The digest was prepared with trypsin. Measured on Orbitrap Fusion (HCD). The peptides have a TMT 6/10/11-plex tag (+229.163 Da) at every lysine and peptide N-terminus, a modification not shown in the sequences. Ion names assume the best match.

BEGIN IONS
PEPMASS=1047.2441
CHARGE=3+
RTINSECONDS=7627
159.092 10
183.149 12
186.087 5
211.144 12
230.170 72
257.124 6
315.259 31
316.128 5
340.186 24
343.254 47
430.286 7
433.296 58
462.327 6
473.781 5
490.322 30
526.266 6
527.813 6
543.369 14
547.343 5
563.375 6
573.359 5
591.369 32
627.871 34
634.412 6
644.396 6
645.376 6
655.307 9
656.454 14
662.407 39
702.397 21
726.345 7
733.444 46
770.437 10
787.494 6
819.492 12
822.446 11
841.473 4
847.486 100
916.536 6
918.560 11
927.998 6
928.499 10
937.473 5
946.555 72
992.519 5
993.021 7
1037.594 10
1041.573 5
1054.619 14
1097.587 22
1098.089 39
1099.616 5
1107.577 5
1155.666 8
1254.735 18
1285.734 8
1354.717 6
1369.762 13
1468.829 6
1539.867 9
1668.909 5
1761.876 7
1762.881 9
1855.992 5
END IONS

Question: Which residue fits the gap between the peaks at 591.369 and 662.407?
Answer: A difference of 71.038 is observed; it matches alanine (A), residue mass 71.037.

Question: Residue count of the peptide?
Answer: The peptide is 25 residues long.

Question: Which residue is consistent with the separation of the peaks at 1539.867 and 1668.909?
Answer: Between the peaks lies a gap of 129.042, matching glutamate (E), for which the residue mass is 129.043.

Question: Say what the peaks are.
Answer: y2 = 433.296; y4 = 645.376; y5 = 702.397; y8 = 1054.619; y8^2 = 527.813; y9 = 1155.666; y10 = 1254.735; y10^2 = 627.871; y11 = 1369.762; y12 = 1468.829; y13 = 1539.867; y13^2 = 770.437; y14 = 1668.909; y15^2 = 927.998; y16^2 = 992.519; y18^2 = 1097.587; b1 = 343.254; b2 = 490.322; b3 = 591.369; b4 = 662.407; b5 = 733.444; b6 = 847.486; b7 = 946.555; b10 = 1285.734; y6-17 = 841.473; y8-17 = 1037.594; b3-18 = 573.359; b4-18 = 644.396; a1 = 315.259; a2 = 462.327; a3 = 563.375; a4 = 634.412; a6 = 819.492; a7 = 918.560; prec-17^3 = 1041.573; internal PI-28 = 183.149; internal AN = 186.087; internal PI = 211.144; internal AAN = 257.124; internal EW = 316.128; internal PIE = 340.186; internal PIEW = 526.266; internal PIEWE = 655.307; internal PIEWEA = 726.345; immonium W = 159.092; whole tag = 230.170; y15^2 M+1 = 928.499; y16^2 M+1 = 993.021; y18^2 M+1 = 1098.089

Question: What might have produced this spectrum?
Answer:
  IFTAANVPIEWEAVDVTPVRGPDGK, 99%

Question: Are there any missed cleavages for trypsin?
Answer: 1 found, after R20.

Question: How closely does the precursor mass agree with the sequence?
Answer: Error -0.5 ppm vs. calculated m/z 1047.2446.

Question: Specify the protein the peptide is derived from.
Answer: Probable isocitrate dehydrogenase [NAD] subunit alpha, mitochondrial (Idh3a, Q9VWH4), residues 69 to 93.

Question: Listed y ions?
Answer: y2, y4, y5, y8, y9, y10, y11, y12, y13, y14, y15, y16 and y18.